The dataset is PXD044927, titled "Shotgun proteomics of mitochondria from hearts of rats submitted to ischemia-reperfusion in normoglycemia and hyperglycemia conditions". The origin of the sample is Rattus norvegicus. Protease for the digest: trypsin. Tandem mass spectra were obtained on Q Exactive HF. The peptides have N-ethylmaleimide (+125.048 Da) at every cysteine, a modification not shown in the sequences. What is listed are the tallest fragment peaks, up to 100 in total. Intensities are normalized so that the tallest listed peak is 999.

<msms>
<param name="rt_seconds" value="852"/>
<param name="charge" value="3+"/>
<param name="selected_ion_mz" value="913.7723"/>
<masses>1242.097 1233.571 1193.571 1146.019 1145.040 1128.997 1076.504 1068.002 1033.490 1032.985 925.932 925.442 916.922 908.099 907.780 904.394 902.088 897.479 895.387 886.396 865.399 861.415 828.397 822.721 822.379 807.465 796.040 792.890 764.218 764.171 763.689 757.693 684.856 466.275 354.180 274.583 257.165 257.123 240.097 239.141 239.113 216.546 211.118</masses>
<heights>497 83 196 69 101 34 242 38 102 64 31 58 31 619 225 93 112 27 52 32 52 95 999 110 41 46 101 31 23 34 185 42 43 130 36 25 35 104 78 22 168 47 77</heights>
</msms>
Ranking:
1. QQPPHSSQQHSETQGPEFSRPPPR (0.90)
Precursor mass error: +1.5 ppm
Intensity explained: 78%
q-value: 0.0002
Precursor neutral mass: 2738.295 Da
Residues whose order the peaks leave open: S7-Q8, S11-E12, T13-R20, P21-R24
Marked peaks: 239.113 b2-H2O, 240.097 b2-NH3, 257.123 b2, 354.180 b3, 466.275 y4, 684.856 y12^2+, 792.890 y14^2+, 796.040 y21^3+, 828.397 y22^3+, 861.415 y15^2+, 907.780 prec-H2O^3+, 908.099 prec-NH3^3+, 916.922 y16-NH3^2+, 925.442 y16^2+, 1032.985 y18^2+, 1033.490 y18^2+ isotope, 1068.002 y19-NH3^2+, 1076.504 y19^2+, 1128.997 b20-NH3^2+, 1145.040 y20^2+, 1193.571 y21^2+, 1233.571 y22-NH3^2+, 1242.097 y22^2+